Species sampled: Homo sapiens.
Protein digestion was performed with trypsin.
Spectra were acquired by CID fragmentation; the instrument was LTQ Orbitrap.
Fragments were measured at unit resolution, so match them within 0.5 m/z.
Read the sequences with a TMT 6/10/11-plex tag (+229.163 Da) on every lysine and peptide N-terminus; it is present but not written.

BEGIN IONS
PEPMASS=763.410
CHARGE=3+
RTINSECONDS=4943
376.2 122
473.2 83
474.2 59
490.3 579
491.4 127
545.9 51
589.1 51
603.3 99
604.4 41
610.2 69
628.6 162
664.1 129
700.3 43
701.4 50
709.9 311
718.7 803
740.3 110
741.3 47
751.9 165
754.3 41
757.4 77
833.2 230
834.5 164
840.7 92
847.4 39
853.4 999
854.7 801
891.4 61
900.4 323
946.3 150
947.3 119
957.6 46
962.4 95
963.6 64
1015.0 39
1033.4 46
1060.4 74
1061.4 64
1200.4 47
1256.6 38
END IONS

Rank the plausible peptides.
YFSLIPTGFADEDINK
Probability: 99%

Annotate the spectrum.
376.2 is y1, 473.2 is y2-NH3, 490.3 is y2, 491.4 is y2 iso1, 545.9 is b8-H2O(2+), 603.3 is y3, 604.4 is y3 iso1, 628.6 is b9(2+), 664.1 is b10(2+), 700.3 is y4-H2O, 701.4 is y4-NH3, 718.7 is y11(2+), 740.3 is b4, 741.3 is b4 iso1, 757.4 is parent-H2O(3+), 834.5 is b13-H2O(2+), 847.4 is y5, 853.4 is b5, 900.4 is b14(2+), 962.4 is y6, 1033.4 is y7

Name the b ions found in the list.
b4, b5, b9, b10 and b14.

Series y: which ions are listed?
y1, y2, y3, y5, y6, y7 and y11.